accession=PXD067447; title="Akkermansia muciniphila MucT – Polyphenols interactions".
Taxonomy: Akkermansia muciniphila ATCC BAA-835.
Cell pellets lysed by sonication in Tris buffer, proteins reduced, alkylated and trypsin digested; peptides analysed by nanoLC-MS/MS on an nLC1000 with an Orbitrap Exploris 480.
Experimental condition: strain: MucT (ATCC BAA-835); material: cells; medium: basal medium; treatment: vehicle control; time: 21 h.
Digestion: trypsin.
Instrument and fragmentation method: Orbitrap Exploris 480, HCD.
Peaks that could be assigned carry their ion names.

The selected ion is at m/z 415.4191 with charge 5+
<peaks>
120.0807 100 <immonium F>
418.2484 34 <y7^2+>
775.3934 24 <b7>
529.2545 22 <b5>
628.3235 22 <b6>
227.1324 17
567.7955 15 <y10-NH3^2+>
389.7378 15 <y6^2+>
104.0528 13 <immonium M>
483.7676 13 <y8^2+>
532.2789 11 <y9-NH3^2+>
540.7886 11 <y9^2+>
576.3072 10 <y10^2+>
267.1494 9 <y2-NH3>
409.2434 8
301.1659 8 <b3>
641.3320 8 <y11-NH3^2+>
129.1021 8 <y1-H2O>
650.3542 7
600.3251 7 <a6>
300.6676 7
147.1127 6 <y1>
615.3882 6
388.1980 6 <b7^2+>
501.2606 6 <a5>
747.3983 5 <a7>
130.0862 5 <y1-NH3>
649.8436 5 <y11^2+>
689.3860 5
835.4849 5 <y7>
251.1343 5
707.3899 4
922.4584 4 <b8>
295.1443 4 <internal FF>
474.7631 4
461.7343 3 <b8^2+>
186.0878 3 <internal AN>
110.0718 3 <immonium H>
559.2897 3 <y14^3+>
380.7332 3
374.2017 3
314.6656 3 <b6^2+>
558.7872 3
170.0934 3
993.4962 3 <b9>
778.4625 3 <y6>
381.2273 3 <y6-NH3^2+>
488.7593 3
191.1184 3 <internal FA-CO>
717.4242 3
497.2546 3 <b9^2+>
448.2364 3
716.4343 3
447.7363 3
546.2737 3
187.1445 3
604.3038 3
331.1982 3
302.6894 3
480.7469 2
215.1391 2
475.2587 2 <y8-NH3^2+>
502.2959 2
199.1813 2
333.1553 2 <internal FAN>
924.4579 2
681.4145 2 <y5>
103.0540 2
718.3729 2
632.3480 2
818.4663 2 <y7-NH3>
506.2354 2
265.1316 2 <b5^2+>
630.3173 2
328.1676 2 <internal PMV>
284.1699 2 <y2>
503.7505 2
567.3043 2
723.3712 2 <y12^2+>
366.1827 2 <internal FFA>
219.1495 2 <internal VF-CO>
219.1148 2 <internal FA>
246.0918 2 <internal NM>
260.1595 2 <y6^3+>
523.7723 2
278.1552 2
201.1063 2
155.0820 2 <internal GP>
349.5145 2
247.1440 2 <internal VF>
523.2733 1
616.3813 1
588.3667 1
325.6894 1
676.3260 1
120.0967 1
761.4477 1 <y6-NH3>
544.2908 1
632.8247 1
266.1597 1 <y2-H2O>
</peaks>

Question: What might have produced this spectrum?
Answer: GSRPMVFFANMGPLRQHK
P(correct): 99%

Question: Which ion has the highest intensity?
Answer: m/z 120.0807: immonium F, the immonium ion of phenylalanine.

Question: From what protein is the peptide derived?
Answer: Methylmalonyl-CoA mutase (Amuc_1984, B2UNS9), residues 556 to 573.

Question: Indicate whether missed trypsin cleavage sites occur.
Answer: 1, located after R15.

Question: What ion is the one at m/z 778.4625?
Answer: The peak at m/z 778.4625 belongs to y6, i.e. the last 6 residues (PLRQHK), charge 1+.